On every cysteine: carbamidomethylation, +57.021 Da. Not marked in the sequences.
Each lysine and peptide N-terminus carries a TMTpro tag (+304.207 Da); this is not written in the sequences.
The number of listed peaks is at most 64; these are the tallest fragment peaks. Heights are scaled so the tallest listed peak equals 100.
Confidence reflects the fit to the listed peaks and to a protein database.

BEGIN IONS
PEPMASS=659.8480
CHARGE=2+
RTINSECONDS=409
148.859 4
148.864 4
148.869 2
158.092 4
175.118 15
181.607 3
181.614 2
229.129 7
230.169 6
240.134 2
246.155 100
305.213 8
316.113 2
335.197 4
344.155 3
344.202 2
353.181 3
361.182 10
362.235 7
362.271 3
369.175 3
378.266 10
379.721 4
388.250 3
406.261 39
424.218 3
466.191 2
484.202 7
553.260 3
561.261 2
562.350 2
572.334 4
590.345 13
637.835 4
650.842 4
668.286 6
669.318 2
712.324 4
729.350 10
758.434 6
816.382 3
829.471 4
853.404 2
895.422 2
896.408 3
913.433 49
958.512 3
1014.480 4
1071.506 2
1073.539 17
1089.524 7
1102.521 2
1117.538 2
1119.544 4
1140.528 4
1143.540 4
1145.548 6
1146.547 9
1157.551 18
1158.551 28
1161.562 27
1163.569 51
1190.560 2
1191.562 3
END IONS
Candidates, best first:
  TPSPAAEDAR, 99%
Mods: only the fixed ones
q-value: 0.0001
Protein match: Symplekin (SYMPK, Q92797)
Protein's organism: Homo sapiens
Neutral mass: 1317.681 Da
Marked peaks:
- 158.092: y1-NH3
- 175.118: y1
- 229.129: y2-NH3
- 240.134: int. PAA
- 246.155: y2
- 305.213: cleaved tag
- 316.113: int. AED
- 344.155: y3-NH3
- 353.181: int. PSPA
- 361.182: y3
- 369.175: int. PAAE
- 378.266: a1
- 406.261: b1
- 424.218: int. PSPAA
- 484.202: int. PAAED
- 553.260: int. PSPAAE
- 561.261: y5
- 562.350: a3
- 572.334: b3-H2O
- 590.345: b3
- 650.842: precursor-H2O++
- 712.324: y7-NH3
- 729.350: y7
- 758.434: b5
- 816.382: y8
- 829.471: b6
- 895.422: y9-H2O
- 896.408: y9-NH3
- 913.433: y9
- 958.512: b7
- 1073.539: b8

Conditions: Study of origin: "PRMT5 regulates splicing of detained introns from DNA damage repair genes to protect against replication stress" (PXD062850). Organism: Homo sapiens. The sample: material: Merkel cell carcinoma cells. Cleaved with trypsin. Instrument: Orbitrap Eclipse; fragmentation: HCD.